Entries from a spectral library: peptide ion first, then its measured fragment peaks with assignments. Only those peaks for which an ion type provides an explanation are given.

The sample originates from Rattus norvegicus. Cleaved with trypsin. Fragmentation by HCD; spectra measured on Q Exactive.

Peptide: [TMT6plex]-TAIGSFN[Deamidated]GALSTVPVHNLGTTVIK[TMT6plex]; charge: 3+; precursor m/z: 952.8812
110.07[927] (imm(H))
120.08[142] (imm(F))
230.17[953] (cleaved tag)
244.09[45] (int. N[Deamidated]GA)
252.11[397] (int. HN)
331.22[156] (b1)
334.19[205] (int. PVH)
365.19[57] (int. HNL)
376.28[999] (y1)
402.26[351] (b2)
448.23[225] (int. PVHN)
489.36[457] (y2)
515.34[484] (b3)
561.31[51] (int. PVHNL)
572.36[193] (b4)
588.43[285] (y3)
597.86[46] (y9-NH3++)
606.37[244] (y9++)
606.87[264] (y9++ M+1)
641.38[97] (b5-H2O)
659.39[273] (b5)
689.48[191] (y4)
695.92[96] (y11-NH3++)
704.43[47] (y11++)
788.45[55] (b6-H2O)
790.52[170] (y5)
806.46[265] (b6)
847.54[704] (y6)
921.49[580] (b7)
960.63[405] (y7)
978.51[178] (b8)
1021.55[53] (a9)
1049.54[582] (b9)
1074.67[471] (y8)
1162.63[187] (b10)
1211.72[143] (y9)
1212.73[175] (y9 M+1)
1249.65[47] (b11)
1250.66[50] (b11 M+1)
1332.70[205] (b12-H2O)
1333.70[218] (b12-H2O M+1)
1350.71[169] (b12)
1351.70[171] (b12 M+1)
1390.82[46] (y11-NH3)
1407.86[267] (y11)
1408.86[322] (y11 M+1)
1431.77[54] (b13-H2O)
1449.78[194] (b13)
1450.78[280] (b13 M+1)
ID confidence: secure

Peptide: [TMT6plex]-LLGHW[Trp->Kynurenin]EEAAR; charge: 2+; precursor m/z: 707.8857
110.07[172] (imm(H))
175.12[493] (y1)
230.17[999] (cleaved tag)
315.26[550] (a1)
317.19[137] (y3)
343.25[812] (b1)
420.75[147] (b5++)
446.24[162] (y4)
456.34[168] (b2)
485.27[193] (b6++)
513.36[323] (b3)
549.79[310] (b7++)
575.28[143] (y5)
650.42[140] (b4)
959.43[554] (y8)
1072.51[731] (y9)
ID confidence: probable